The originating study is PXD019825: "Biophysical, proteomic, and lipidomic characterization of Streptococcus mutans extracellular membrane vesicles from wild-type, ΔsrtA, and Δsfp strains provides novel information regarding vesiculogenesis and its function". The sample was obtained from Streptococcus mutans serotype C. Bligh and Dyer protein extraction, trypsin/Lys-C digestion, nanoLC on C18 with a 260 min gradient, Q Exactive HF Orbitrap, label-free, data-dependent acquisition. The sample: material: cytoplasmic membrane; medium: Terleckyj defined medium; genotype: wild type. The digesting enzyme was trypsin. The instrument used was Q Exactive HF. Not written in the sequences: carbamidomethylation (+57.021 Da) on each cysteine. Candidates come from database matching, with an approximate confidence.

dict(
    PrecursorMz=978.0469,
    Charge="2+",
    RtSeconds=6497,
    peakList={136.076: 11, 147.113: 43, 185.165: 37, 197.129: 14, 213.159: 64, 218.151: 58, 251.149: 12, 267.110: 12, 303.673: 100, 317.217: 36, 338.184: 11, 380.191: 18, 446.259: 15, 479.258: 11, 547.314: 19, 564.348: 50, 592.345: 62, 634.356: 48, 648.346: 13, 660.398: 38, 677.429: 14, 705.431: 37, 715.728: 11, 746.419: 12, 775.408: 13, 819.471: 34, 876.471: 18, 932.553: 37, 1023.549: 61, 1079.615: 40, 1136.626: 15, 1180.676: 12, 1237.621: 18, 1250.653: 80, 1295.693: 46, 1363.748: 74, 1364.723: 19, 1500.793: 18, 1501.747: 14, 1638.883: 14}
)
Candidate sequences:
- VLIEHLNLFTDLTEVAK - 99%
Matched intensity: 79%
Bond coverage: 14 of 16
Protein match: DNA-directed RNA polymerase subunit alpha (rpoA, Q8DS36)
Location: 214-230
Identified fragments: y(1) = 147.113, a(2) = 185.165, b(2) = 213.159, y(2) = 218.151, int HL = 251.149, int EH = 267.110, y(3) = 317.217, int IEH = 380.191, y(4) = 446.259, y(5) = 547.314, a(5) = 564.348, b(5) = 592.345, b(11)(2+) = 648.346, y(6) = 660.398, b(6) = 705.431, b(13)-H2O(2+) = 746.419, y(7) = 775.408, b(7) = 819.471, y(8) = 876.471, b(8) = 932.553, y(9) = 1023.549, b(9) = 1079.615, y(10) = 1136.626, b(10) = 1180.676, y(11) = 1250.653, b(11) = 1295.693, y(12) = 1363.748, y(13) = 1500.793, b(14) = 1638.883